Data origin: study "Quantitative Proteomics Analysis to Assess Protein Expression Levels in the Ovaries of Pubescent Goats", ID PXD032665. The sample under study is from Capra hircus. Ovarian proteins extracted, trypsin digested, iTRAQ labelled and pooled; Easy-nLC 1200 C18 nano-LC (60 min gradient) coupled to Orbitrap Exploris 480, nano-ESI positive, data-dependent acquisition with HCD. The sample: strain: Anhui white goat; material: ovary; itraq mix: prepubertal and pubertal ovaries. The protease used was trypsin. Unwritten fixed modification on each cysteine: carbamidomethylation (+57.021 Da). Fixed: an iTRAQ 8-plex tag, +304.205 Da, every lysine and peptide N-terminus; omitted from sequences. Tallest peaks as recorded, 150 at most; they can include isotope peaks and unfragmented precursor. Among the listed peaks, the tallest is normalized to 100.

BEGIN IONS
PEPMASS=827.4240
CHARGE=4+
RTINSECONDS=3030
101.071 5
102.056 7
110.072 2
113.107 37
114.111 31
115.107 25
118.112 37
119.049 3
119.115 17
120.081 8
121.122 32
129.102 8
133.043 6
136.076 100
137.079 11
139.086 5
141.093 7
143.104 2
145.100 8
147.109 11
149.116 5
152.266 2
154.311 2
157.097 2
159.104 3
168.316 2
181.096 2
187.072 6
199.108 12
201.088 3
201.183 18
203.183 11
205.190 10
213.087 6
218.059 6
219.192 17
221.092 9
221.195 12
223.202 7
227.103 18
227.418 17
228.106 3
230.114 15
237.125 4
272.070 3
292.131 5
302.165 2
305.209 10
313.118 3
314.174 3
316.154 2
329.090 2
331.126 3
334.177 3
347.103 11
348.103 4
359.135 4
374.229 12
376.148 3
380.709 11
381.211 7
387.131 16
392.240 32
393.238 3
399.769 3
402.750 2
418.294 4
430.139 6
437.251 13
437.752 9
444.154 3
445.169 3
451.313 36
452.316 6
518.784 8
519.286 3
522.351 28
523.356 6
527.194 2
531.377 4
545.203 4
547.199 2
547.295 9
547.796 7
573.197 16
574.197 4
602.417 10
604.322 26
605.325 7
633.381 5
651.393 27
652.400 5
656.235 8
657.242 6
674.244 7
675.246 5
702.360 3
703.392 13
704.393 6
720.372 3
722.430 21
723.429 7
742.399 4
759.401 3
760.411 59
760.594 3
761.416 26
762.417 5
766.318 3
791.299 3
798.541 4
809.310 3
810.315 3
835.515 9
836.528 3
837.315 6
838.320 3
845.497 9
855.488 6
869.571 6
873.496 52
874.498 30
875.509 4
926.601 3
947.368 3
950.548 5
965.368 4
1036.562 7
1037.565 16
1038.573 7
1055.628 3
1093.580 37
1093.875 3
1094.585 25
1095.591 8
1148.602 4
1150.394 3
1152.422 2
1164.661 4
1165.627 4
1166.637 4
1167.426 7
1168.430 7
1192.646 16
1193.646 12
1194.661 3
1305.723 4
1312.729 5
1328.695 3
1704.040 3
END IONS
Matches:
1. SPDVGLYGVIPECGETYQSDLAEAK [0.99]
Modified residues: only the fixed ones; Mass error: +2.5 ppm; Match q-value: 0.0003; Measured neutral mass: 3305.667 Da
What each peak is: 136.076 Imm-Y, 760.411 b5, 873.496 b6, 113.107 reporter ion, 1093.580 b8, 118.112 reporter ion, 451.313 y1, 121.122 reporter ion, 392.240 b1, 114.111 reporter ion, 874.498 b6 M+1, 522.351 y2, 651.393 y3, 604.322 b3, 761.416 b5 M+1, 115.107 reporter ion, 1094.585 b8 M+1, 722.430 y4, 227.103 internal-PE, 119.115 reporter ion, 1192.646 b9, 387.131 internal-PEC, 573.197 internal-PECGE, 1037.565 y7, 703.392 b4, 1193.646 b9 M+1, 199.108 internal-PE-CO, 347.103 internal-ECG, 137.079 Imm-Y M+1, 305.209 intact tag, 221.092 internal-YG, 835.515 y5, 845.497 a6, 129.102 internal-VG-CO, 1095.591 b8 M+2, 723.429 y4 M+1, 1038.573 y7 M+1, 605.325 b3 M+1, 1036.562 b7, 674.244 internal-PECGET, 102.056 Imm-E, 213.087 internal-PD, 523.356 y2 M+1, 855.488 b6-H2O, 452.316 y1 M+1, 704.393 b4 M+1, 133.043 Imm-C(cam), 218.059 internal-CG, 187.072 internal-GE, 633.381 y3-H2O, 675.246 internal-PECGET M+1, 101.071 Imm-Q, 762.417 b5 M+2, 652.400 y3 M+1, 950.548 y6, 1165.627 y8, 875.509 b6 M+2, 742.399 b5-H2O, 1305.723 b10, 348.103 internal-ECG M+1, 574.197 internal-PECGE M+1, 1148.602 y8-NH3, 1166.637 y8 M+1, 228.106 internal-PE M+1, 444.154 internal-PECG, 201.088 internal-AE, 1328.695 y9, 331.126 internal-QSD, 334.177 internal-GLY, 329.090 internal-ECG-H2O, 157.097 internal-VG